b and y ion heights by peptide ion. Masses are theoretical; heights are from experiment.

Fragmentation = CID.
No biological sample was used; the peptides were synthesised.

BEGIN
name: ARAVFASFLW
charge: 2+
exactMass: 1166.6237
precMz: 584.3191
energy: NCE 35
Peak,mz,norm. int.,Annotation
1,205.097,34,y(1)
2,273.163,1,b(5)(2+)
3,318.181,15,y(2)
4,352.198,2,b(7)(2+)
5,398.251,4,b(4)
6,425.732,9,b(8)(2+)
7,465.250,8,y(3)
8,482.274,49,b(9)(2+)
9,545.319,7,b(5)
10,548.801,3,y(9)(2+)
11,552.282,12,y(4)
12,616.357,9,b(6)
13,623.319,2,y(5)
14,703.389,9,b(7)
15,770.387,2,y(6)
16,850.457,30,b(8)
17,869.456,1,y(7)
18,940.493,2,y(8)
19,963.541,100,b(9)
END

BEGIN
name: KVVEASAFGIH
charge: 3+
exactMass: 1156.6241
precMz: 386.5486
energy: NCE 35
Peak,mz,norm. int.,Annotation
1,135.084,1,y(2)(2+)
2,156.077,12,y(1)
3,164.123,1,b(3)(2+)
4,228.171,2,b(2)
5,228.644,2,b(4)(2+)
6,237.129,33,y(4)(2+)
7,264.163,3,b(5)(2+)
8,269.161,5,y(2)
9,272.648,25,y(5)(2+)
10,307.679,23,b(6)(2+)
11,316.164,15,y(6)(2+)
12,326.182,53,y(3)
13,327.239,11,b(3)
14,343.198,25,b(7)(2+)
15,351.682,4,y(7)(2+)
16,416.732,36,b(8)(2+)
17,445.243,4,b(9)(2+)
18,456.282,12,b(4)
19,465.738,3,y(9)(2+)
20,473.251,100,y(4)
21,501.785,2,b(10)(2+)
22,515.272,2,y(10)(2+)
23,527.319,20,b(5)
24,544.288,23,y(5)
25,614.351,19,b(6)
26,631.320,4,y(6)
27,685.388,24,b(7)
28,702.357,1,y(7)
29,831.400,1,y(8)
30,832.456,1,b(8)
31,889.478,1,b(9)
END

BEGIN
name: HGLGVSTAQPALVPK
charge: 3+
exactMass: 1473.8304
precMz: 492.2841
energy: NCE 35
Peak,mz,norm. int.,Annotation
1,147.113,1,y(1)
2,172.121,1,y(3)(2+)
3,183.100,1,b(4)(2+)
4,195.088,1,b(2)
5,244.166,28,y(2)
6,264.181,1,y(5)(2+)
7,276.150,2,b(6)(2+)
8,308.172,1,b(3)
9,312.708,24,y(6)(2+)
10,326.674,2,b(7)(2+)
11,343.234,16,y(3)
12,362.193,43,b(8)(2+)
13,365.193,1,b(4)
14,376.737,10,y(7)(2+)
15,412.255,7,y(8)(2+)
16,426.222,36,b(9)(2+)
17,456.318,5,y(4)
18,462.779,4,y(9)(2+)
19,464.262,21,b(5)
20,474.749,19,b(10)(2+)
21,506.295,2,y(10)(2+)
22,510.267,3,b(11)(2+)
23,527.355,3,y(5)
24,551.294,6,b(6)
25,566.809,34,b(12)(2+)
26,584.340,1,y(12)(2+)
27,616.343,100,b(13)(2+)
28,624.408,84,y(6)
29,652.341,15,b(7)
30,664.870,4,b(14)(2+)
31,669.393,1,y(14)(2+)
32,723.378,10,b(8)
33,752.466,26,y(7)
34,823.504,2,y(8)
35,851.437,10,b(9)
36,924.551,1,y(9)
37,1011.583,1,y(10)
38,1019.527,1,b(11)
39,1132.611,1,b(12)
END

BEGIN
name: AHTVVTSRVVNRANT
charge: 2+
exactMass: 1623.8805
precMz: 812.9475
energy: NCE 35
Peak,mz,norm. int.,Annotation
1,305.146,1,y(3)
2,310.151,9,b(3)
3,409.219,4,b(4)
4,461.247,4,y(4)
5,465.267,1,y(8)(2+)
6,476.272,1,b(9)(2+)
7,508.288,8,b(5)
8,525.806,4,b(10)(2+)
9,559.307,4,y(10)(2+)
10,575.290,7,y(5)
11,582.828,2,b(11)(2+)
12,608.841,7,y(11)(2+)
13,609.336,7,b(6)
14,658.376,4,y(12)(2+)
15,660.878,37,b(12)(2+)
16,674.358,11,y(6)
17,696.367,9,b(7)
18,696.397,9,b(13)(2+)
19,708.900,15,y(13)(2+)
20,753.418,100,b(14)(2+)
21,773.426,40,y(7)
22,777.429,8,y(14)(2+)
23,852.469,10,b(8)
24,929.528,1,y(8)
25,951.537,6,b(9)
26,1016.560,2,y(9)
27,1050.605,15,b(10)
28,1117.607,2,y(10)
29,1164.648,6,b(11)
30,1216.676,1,y(11)
31,1315.744,1,y(12)
32,1320.750,1,b(12)
33,1416.792,1,y(13)
END